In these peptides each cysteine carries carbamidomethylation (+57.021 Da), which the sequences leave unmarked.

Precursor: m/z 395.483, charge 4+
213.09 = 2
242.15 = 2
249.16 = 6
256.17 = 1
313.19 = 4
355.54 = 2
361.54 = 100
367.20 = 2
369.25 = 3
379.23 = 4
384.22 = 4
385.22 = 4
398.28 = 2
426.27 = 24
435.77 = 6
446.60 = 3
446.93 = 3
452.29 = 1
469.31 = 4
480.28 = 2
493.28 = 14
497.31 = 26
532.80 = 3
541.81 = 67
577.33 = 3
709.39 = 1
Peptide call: LQALAPDLFHGLRK
Match confidence: secure
Close rivals: none
Chemical formula: C73H119N21O18; Theoretical neutral mass: 1577.9042 Da; Share of listed intensity explained: 95%; Backbone bonds with an ion: 7 of 13; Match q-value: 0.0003; Protein match: Leucine-rich repeat transmembrane neuronal protein 1 (Lrrtm1, Q8K377); Protein positions: 149-162; Taxon: Mus musculus; Precursor neutral mass: 1577.903 Da; Order taken from the database: L1-Q2, F9-K14
Peak assignments: 213.09 = internal PD; 242.15 = b2+; 256.17 = internal ALA; 313.19 = b3+; 361.54 = y9+++; 379.23 = y6++; 384.22 = internal QALA; 385.22 = y10+++; 398.28 = a4+; 426.27 = b4+; 435.77 = y7++; 446.60 = y12+++; 446.93 = y12+++ 13C; 469.31 = a5+; 480.28 = b5-NH3+; 493.28 = y8++; 497.31 = b5+; 532.80 = y9-H2O++; 541.81 = y9++; 577.33 = y10++; 709.39 = b7+

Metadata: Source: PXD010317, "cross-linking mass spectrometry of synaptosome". The specimen is from Mus musculus. Experimental condition: run type: fraction series; strain: C57BL/6; material: hippocampus; extract: synaptosome fraction; treatment: DSSO cross-linking; fraction: SCX fraction 19. Proteins were digested with trypsin. Tandem mass spectra were obtained on LTQ Orbitrap Elite by means of CID fragmentation.